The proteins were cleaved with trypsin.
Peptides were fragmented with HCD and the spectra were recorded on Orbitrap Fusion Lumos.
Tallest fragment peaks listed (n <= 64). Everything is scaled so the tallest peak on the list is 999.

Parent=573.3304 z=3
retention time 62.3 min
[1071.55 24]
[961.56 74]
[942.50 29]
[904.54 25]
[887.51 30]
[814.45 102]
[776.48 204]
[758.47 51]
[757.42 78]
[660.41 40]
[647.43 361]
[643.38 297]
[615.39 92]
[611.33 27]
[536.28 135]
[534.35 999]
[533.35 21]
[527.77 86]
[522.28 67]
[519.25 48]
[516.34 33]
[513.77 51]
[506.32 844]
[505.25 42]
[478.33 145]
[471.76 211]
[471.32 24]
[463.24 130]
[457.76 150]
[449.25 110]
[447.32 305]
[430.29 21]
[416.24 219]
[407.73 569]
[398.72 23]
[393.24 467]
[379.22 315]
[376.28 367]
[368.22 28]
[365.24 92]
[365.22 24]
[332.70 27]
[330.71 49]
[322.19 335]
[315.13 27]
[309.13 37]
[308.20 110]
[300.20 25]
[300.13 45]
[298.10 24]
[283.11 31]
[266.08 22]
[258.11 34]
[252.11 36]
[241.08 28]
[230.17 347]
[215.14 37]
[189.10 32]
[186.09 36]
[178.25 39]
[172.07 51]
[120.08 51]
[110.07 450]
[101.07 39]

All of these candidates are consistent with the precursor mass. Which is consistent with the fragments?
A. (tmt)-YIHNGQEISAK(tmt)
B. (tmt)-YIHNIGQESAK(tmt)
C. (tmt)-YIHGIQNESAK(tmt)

(tmt)-YIHNGQEISAK(tmt), candidate A. Ion matches (b and y): 19 for A, 10 for B and 7 for C.

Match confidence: 0.99
Marked peaks: 101.07 (imm. Q), 110.07 (imm. H), 172.07 (NG internal), 186.09 (GQ internal), 230.17 (cleaved tag), 252.11 (HN internal), 258.11 (QE internal), 300.13 (NGQ internal), 309.13 (HNG internal), 315.13 (GQE internal), 322.19 (b3++), 365.24 (a1), 376.28 (y1), 379.22 (b4++), 393.24 (b1), 398.72 (b5-H2O++), 407.73 (b5++), 430.29 (y2-NH3), 447.32 (y2), 463.24 (b6-NH3++), 471.76 (b6++), 478.33 (a2), 506.32 (b2), 516.34 (y3-H2O), 527.77 (b7-NH3++), 534.35 (y3), 536.28 (b7++), 615.39 (a3), 643.38 (b3), 647.43 (y4), 757.42 (b4), 758.47 (y5-H2O), 776.48 (y5), 814.45 (b5), 887.51 (y6-NH3), 904.54 (y6), 942.50 (b6), 961.56 (y7), 1071.55 (b7)